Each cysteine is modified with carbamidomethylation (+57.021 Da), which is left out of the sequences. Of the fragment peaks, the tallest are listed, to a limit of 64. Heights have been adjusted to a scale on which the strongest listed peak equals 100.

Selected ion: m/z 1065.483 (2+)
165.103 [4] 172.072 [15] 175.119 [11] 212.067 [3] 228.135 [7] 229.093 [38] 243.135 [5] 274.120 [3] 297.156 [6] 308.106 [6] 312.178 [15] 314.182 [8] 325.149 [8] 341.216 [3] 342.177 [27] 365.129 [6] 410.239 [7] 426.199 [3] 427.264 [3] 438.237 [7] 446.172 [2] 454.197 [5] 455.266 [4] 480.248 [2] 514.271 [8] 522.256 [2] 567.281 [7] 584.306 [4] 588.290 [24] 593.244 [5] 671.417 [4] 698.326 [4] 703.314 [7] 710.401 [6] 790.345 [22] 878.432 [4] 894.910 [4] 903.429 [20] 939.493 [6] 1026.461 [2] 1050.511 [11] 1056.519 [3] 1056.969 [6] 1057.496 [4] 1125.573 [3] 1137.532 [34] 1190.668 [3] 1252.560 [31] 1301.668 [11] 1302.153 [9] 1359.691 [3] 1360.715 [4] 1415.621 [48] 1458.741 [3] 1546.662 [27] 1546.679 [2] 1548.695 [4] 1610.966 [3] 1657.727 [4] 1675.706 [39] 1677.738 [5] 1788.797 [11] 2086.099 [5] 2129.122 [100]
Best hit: NGGLLEMYDSFLSDFEHR [0.99]
Chemical formula: C94H136N24O31S
Calculated monoisotopic mass: 2128.9524 Da
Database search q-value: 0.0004
Protein: 26S proteasome non-ATPase regulatory subunit 13 (NEMVEDRAFT_v1g79078, A7RF73)
Position in protein: 53-70
Order not shown by the fragments: N1-G2, F15-E16
Peak annotations: 1415.621 (y11), 1675.706 (y13), 229.093 (b3), 1137.532 (y9), 1252.560 (y10), 1546.662 (y12), 342.177 (b4), 588.290 (y4), 790.345 (y6), 903.429 (y7), 312.178 (y2), 172.072 (b2), 1050.511 (y8), 1788.797 (y14), 175.119 (y1), 325.149 (b4-NH3), 314.182 (a4), 703.314 (y5), 567.281 (b6-NH3), 438.237 (b5-NH3), 228.135 (int. GGL), 1056.969 (precursor-NH3 2+), 243.135 (int. LE), 698.326 (b7-NH3), 455.266 (b5), 584.306 (b6), 341.216 (int. GGLL), 212.067 (b3-NH3), 427.264 (a5)

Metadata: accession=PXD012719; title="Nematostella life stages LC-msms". Sample origin: Nematostella vectensis. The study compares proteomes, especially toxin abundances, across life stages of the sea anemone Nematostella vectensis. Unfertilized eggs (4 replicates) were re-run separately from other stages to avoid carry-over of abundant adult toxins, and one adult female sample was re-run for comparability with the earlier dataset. The proteins had been digested by trypsin. Data were collected on Q Exactive. Where isotope peaks gave a fragment's charge, it was converted to its singly charged m/z.